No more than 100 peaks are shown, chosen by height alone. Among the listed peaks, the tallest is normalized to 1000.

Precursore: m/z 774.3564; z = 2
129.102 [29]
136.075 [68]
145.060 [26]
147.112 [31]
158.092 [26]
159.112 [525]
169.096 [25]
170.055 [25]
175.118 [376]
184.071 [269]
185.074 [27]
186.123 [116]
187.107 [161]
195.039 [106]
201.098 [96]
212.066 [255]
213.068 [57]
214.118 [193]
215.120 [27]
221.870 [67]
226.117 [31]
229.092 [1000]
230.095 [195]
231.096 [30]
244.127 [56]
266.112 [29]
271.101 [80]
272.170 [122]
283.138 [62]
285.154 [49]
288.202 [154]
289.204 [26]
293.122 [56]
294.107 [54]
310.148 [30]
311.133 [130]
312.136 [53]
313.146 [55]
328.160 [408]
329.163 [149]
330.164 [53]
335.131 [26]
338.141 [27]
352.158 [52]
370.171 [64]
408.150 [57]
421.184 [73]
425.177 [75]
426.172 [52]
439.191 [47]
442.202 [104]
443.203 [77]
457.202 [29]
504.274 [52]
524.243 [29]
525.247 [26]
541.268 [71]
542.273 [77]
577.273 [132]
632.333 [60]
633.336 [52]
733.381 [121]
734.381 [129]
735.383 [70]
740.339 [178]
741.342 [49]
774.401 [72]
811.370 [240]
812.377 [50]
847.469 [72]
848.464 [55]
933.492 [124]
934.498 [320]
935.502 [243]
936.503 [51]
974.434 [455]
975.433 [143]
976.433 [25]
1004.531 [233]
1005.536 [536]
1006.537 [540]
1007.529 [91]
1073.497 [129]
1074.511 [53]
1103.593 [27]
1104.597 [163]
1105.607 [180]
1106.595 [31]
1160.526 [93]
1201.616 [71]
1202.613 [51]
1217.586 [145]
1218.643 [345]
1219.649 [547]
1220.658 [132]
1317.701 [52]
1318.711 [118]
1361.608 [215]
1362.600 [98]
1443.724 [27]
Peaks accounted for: 175.118 -> y1 +R; 421.184 -> y3 +MD; 577.273 -> y5 +GV; 740.339 -> y6 +Y; 811.370 -> y7 +A; 974.434 -> y8 +Y; 1073.497 -> y9 +V; 1160.526 -> y10 +S; 1361.608 -> y13 +GSG; 187.107 -> b2 +SV; 244.127 -> b3 +G; 158.092 -> y1-NH3; 169.096 -> b2-H2O; 226.117 -> b3-H2O; 313.146 -> b4-H2O; 370.171 -> b5-H2O; 457.202 -> b6-H2O; 159.112 -> a2; 136.075 -> immonium Y; 741.342 -> y6 13C; 812.377 -> y7 13C; 975.433 -> y8 13C; 976.433 -> y8 13C2; 1362.600 -> y13 13C
Best hit: SVGSGSVYAYGVMDR (prob. 0.99)
Calculated monoisotopic mass: 1546.7086 Da
Error: -6.7 ppm
Bonds covered: 10 of 14
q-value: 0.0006
Protein's organism: Mus musculus
Neutral mass: 1546.698 Da
Peptide ends: one end was not made by the enzyme
Residues whose order the peaks leave open: S1-V2, S4-G5, G11-V12, M13-D14

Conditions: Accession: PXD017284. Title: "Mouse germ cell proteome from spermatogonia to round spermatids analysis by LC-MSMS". The specimen is from Mus musculus. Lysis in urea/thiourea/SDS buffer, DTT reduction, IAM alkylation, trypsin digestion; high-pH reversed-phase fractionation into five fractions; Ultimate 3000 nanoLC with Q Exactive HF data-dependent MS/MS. Sample details: material: male germ cells; fraction: fraction 2. Digestion enzyme: trypsin. The peptide ions were fragmented by HCD; the mass spectrometer was Q Exactive HF.